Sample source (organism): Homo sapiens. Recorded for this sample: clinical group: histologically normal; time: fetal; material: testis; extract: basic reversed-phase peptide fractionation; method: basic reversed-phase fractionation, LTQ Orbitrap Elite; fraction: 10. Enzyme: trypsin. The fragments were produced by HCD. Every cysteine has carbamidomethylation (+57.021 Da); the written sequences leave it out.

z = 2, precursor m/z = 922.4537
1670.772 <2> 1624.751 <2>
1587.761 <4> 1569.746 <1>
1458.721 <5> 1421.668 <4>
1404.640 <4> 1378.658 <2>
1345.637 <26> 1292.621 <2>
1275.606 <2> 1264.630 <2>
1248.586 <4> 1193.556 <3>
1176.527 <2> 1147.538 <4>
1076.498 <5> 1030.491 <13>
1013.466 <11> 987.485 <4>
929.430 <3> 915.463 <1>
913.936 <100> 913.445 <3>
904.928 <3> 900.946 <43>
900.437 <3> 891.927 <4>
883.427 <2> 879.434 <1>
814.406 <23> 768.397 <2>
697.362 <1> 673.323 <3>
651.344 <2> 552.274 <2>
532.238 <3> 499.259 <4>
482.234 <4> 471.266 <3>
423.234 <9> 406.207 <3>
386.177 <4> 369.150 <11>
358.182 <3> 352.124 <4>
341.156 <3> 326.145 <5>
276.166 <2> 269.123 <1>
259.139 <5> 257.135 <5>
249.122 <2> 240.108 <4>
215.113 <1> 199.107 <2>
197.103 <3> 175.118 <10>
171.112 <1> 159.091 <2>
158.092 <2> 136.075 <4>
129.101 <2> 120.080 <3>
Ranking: {"[Carbamyl]-GRELPTAFDYVEFTR": "99%"}
Theoretical neutral mass: 1842.8901 Da
Intensity explained: 78%
Bond coverage: 13 of 14
Order taken from the database: G1-R2
Explained peaks: immonium F (120.08), immonium Y (136.08), y(1)-NH3+ (158.09), internal-PT-CO (171.11), y(1)+ (175.12), internal-PT (199.11), b(2)-NH3+ (240.11), internal-FT (249.12), b(2)+ (257.14), y(2)-NH3+ (259.14), y(2)+ (276.17), a(3)+ (358.18), b(3)-NH3+ (369.15), b(3)+ (386.18), y(3)-NH3+ (406.21), y(3)+ (423.23), a(4)+ (471.27), b(4)-NH3+ (482.23), b(4)+ (499.26), internal-PTAFD (532.24), y(4)+ (552.27), y(5)+ (651.34), y(11)++ (673.32), b(6)+ (697.36), b(7)+ (768.40), y(6)+ (814.41), parent-H2O++ (913.45), parent-NH3++ (913.94), b(8)+ (915.46), y(7)+ (929.43), b(9)-NH3+ (1013.47), b(9)+ (1030.49), y(8)+ (1076.50), y(9)+ (1147.54), b(10)-NH3+ (1176.53), b(10)+ (1193.56), y(10)+ (1248.59), a(11)+ (1264.63), b(11)-NH3+ (1275.61), b(11)+ (1292.62), y(11)+ (1345.64), b(12)-NH3+ (1404.64), b(12)+ (1421.67), y(12)+ (1458.72), y(13)-H2O+ (1569.75), y(13)+ (1587.76)